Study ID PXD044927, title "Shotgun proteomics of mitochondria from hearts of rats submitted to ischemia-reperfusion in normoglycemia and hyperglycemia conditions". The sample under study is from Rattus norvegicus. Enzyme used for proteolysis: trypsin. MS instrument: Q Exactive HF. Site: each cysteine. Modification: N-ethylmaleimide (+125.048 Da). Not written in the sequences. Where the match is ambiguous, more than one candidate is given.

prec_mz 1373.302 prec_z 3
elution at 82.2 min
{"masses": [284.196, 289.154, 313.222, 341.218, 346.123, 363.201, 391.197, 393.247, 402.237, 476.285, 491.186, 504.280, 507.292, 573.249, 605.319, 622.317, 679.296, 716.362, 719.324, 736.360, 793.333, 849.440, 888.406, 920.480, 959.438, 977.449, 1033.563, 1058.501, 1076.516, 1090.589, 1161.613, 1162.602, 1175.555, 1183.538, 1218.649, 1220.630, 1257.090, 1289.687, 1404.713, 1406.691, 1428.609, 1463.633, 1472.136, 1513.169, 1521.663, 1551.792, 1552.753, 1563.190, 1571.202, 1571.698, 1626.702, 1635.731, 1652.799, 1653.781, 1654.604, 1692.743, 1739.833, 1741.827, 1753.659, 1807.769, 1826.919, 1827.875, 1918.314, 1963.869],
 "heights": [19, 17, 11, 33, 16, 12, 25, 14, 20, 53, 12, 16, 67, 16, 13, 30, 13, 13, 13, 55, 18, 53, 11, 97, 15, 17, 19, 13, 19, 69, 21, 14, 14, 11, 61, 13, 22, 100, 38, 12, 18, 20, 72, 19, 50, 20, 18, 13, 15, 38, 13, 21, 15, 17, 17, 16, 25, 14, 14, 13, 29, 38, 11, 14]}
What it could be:
1. GILGYTEDQVVSCDFNSNSHSSTFDAGAGIALNDNFVK (confidence 99%)
PTMs: only the fixed ones; Chemical formula: C178H265N47O64S; Matched intensity: 78%; Bond coverage: 27 of 37; Order not shown by the fragments: G1-L3, D8-Q9, C13-D14, N16-H20, F36-K38
What each peak is: y3 393.247; y4 507.292; y5 622.317; y6 736.360; y7 849.440; y8 920.480; y9 1033.563; y10 1090.589; y11 1161.613; y12 1218.649; y13 1289.687; y14 1404.713; y15 1551.792; y16 1652.799; y17 1739.833; y18 1826.919; y23++ 1183.538; y24++ 1257.090; y26++ 1428.609; y27++ 1472.136; y28++ 1521.663; y29++ 1571.202; y31++ 1692.743; y33++ 1807.769; b3 284.196; b4 341.218; b5 504.280; b6 605.319; b9 977.449; b10 1076.516; y6-NH3 719.324; y27-NH3++ 1463.633; y28-NH3++ 1513.169; b7-H2O 716.362; b9-H2O 959.438; b10-H2O 1058.501; b31-NH3++ 1626.702; a4 313.222; a5 476.285; int TED 346.123; int NDNF 491.186; y29++ iso1 1571.698